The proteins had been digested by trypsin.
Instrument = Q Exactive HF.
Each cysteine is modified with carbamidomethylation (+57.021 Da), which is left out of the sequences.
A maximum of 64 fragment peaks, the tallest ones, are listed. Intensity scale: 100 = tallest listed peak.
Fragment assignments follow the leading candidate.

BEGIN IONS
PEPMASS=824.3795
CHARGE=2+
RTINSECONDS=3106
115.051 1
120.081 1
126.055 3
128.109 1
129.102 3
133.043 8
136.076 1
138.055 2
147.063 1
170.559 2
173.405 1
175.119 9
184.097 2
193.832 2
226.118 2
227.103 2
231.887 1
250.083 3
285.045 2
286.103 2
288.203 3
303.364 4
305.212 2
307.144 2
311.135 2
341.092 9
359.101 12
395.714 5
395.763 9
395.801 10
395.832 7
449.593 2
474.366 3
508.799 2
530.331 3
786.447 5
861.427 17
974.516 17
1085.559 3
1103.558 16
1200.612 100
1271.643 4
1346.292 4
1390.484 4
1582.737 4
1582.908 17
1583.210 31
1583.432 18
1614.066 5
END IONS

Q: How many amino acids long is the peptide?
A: Residues: 14.

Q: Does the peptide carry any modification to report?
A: Negative.

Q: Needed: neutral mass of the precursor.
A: Neutral mass = 2 × (m/z − 1.00728) = 1646.744 Da.

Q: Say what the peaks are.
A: C(cam) immonium (133.043) | y1 (175.119) | internal-PE (227.103) | y2 (288.203) | b3-18 (359.101) | y4 (530.331) | y7 (861.427) | y8 (974.516) | y9 (1103.558) | y10 (1200.612) | y11 (1271.643)

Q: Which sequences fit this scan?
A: ESCAPELSEDELIR
Probability correct: 0.99

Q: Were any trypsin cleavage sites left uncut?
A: No missed sites.

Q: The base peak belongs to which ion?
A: m/z 1200.612, ion y10, the last 10 residues (PELSEDELIR), charge 1+.

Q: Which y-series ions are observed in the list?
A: y1, y2, y4, y7, y8, y9, y10 and y11.

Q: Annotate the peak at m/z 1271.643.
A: m/z 1271.643 represents y11, namely the last 11 residues (APELSEDELIR), charge 1+.